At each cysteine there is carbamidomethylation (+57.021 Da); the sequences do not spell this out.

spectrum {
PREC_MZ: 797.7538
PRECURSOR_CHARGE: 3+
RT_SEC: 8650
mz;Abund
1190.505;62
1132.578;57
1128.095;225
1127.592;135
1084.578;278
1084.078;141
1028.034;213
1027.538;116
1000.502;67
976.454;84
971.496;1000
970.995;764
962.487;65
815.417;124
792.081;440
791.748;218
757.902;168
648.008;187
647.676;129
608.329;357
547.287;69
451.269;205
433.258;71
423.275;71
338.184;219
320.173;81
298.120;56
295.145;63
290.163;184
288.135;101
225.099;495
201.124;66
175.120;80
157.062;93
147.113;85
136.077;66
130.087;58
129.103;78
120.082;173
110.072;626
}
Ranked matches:
#1 HSLLPVDDAIN(+0.98)GLSEEQRQLR 90%
Modified residues: deamidation on N11 | Elemental formula: C101H167N31O36 | Error: +8.6 ppm | Explained intensity: 79% | Bonds covered: 8 of 20 | Source protein: Isovaleryl-CoA dehydrogenase, mitochondrial (IVD, P26440) | Observed mass: 2390.240 Da | Order taken from the database: P5-D7, A9-N11, G12-L20
Peaks accounted for: immonium H at 110.072, y1 at 175.120, int SL at 201.124, b2 at 225.099, b3-H2O at 320.173, b3 at 338.184, a4 at 423.275, b4-H2O at 433.258, b4 at 451.269, y10++ at 608.329, y13++ at 757.902, precursor-H2O+++ at 791.748, precursor-NH3+++ at 792.081, y14++ at 815.417, y17-NH3++ at 962.487, y17++ at 970.995, y17++ iso1 at 971.496, y18++ at 1027.538, y18++ iso1 at 1028.034, y19++ at 1084.078, y19++ iso1 at 1084.578, y20++ at 1127.592, y20++ iso1 at 1128.095

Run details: The material is from Homo sapiens. Recorded for this sample: method: Q Exactive, LC-MS/MS. Fragmented using HCD.